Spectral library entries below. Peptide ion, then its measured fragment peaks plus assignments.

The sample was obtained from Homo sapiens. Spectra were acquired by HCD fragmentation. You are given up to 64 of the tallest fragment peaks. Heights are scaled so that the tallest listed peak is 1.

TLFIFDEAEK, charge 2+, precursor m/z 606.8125
110.072 0.01
114.252 0.01
120.081 0.23 = imm(F)
122.143 0.01
129.103 0.03 = y1-H2O
136.077 0.02
140.821 0.01
142.123 0.02
143.119 0.02
147.114 0.02 = y1
148.687 0.01
154.534 0.01
157.062 0.09
164.421 0.01
175.120 0.03
187.145 1.00 = a2
199.182 0.04
215.140 0.36 = b2
221.087 0.01
225.044 0.08
227.177 0.02
229.166 0.01
233.166 0.19 = int. LF-CO
239.096 0.09
240.135 0.02
251.830 0.01
261.161 0.09 = int. LF
269.161 0.07
276.157 0.03 = y2
282.146 0.09
299.064 0.02
303.214 0.02
310.142 0.03
322.499 0.02
347.195 0.08 = y3
358.819 0.02
362.209 0.13 = b3
365.195 0.03
392.149 0.04 = int. FDE
440.264 0.04
476.239 0.10 = y4
484.261 0.02
501.603 0.02
537.316 0.29
576.291 0.03
591.264 0.10 = y5
592.247 0.02
598.215 0.02
598.728 0.02
601.245 0.07
601.582 0.03
707.429 0.04
738.333 0.50 = y6
755.260 0.08
778.423 0.02
851.419 0.28 = y7
886.296 0.04
898.445 0.07
998.486 0.75 = y8
1056.403 0.11
Posterior probability: 0.99

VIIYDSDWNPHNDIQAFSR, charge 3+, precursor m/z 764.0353
110.071 0.23 = imm(H)
120.080 0.33 = imm(F)
127.087 0.39
129.102 0.26
130.086 0.10
136.076 0.49 = imm(Y)
141.102 0.10
143.118 0.13
147.113 0.13
159.092 0.35 = imm(W)
175.119 0.28 = y1
185.127 0.17
185.165 0.93 = a2
187.144 0.12
199.180 0.20 = int. II-CO
200.139 0.10
201.123 0.14 = int. DI-CO
212.103 0.12 = int. NP
213.160 0.80 = b2
215.139 0.12
221.128 0.09
227.176 0.09 = int. II
228.135 0.09
229.118 0.12 = int. DI
235.119 0.12 = int. PH
240.134 0.08
244.166 0.08
249.160 0.20
258.144 0.23
268.166 0.08
279.097 0.08 = int. YD
286.140 0.08
326.245 0.09 = b3
445.279 0.22
480.254 0.15 = y4
481.157 0.13 = int. YDSD
544.268 0.29 = y9^2+
577.267 0.08
592.793 0.29 = y10^2+
608.315 0.12 = y5
651.311 0.23
721.396 0.18 = y6
731.939 0.18
754.887 0.10
781.273 0.08
803.474 0.20
836.429 0.16 = y7
901.386 0.08 = y15^2+
905.443 0.08
913.500 0.17
950.466 0.30 = y8
982.928 0.19 = y16^2+
987.502 0.09
1039.467 0.10 = y17^2+
1082.513 0.17
1087.521 0.22 = y9
1131.575 0.13
1132.562 0.10
1167.535 0.09
1184.580 1.00 = y10
1263.605 0.08
1298.615 0.19 = y11
1301.620 0.15
1372.667 0.08
Posterior probability: 0.99